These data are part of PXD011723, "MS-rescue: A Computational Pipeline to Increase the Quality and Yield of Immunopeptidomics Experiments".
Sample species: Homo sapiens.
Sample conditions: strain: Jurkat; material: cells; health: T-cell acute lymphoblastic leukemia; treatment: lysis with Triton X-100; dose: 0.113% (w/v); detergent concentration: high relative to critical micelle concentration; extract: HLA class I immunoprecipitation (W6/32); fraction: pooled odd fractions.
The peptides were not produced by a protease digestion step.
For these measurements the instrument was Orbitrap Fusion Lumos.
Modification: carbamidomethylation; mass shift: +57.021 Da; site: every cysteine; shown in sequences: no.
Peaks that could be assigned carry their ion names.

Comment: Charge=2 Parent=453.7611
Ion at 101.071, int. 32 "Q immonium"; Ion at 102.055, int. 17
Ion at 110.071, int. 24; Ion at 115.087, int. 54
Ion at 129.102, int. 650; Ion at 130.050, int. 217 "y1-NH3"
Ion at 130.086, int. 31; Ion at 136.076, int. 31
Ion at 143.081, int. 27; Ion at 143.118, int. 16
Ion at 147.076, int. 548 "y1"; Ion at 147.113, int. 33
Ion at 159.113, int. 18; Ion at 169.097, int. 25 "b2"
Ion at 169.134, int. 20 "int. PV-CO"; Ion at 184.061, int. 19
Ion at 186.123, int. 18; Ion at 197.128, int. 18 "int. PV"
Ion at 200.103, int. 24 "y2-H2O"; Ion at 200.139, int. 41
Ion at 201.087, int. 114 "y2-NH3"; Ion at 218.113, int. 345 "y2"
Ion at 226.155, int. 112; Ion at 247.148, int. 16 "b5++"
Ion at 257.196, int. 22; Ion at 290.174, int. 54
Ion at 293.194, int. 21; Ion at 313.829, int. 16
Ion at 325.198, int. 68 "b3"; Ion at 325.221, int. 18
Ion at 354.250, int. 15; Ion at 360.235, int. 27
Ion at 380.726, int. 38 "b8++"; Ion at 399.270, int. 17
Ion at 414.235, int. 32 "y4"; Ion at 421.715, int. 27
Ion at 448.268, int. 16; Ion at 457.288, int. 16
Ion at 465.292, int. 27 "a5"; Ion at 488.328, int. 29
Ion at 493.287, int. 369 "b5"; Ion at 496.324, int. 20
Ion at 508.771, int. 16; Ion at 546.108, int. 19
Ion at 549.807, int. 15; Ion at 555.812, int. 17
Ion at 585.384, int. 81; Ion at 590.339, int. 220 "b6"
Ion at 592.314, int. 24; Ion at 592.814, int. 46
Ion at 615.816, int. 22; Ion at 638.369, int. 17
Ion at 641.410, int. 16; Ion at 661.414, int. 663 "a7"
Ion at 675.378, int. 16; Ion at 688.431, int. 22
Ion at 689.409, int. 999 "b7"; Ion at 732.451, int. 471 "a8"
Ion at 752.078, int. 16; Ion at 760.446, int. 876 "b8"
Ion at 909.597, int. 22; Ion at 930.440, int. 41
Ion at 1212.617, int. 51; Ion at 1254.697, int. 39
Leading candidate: APRPAPVAQ
Confidence in the match: 0.99
Competing matches: none
Mods: none | Theoretical neutral mass: 905.5083 Da | Intensity explained: 73% | Precursor neutral mass: 905.508 Da | Order not fixed by the main ion series: A1-P2, P4-A5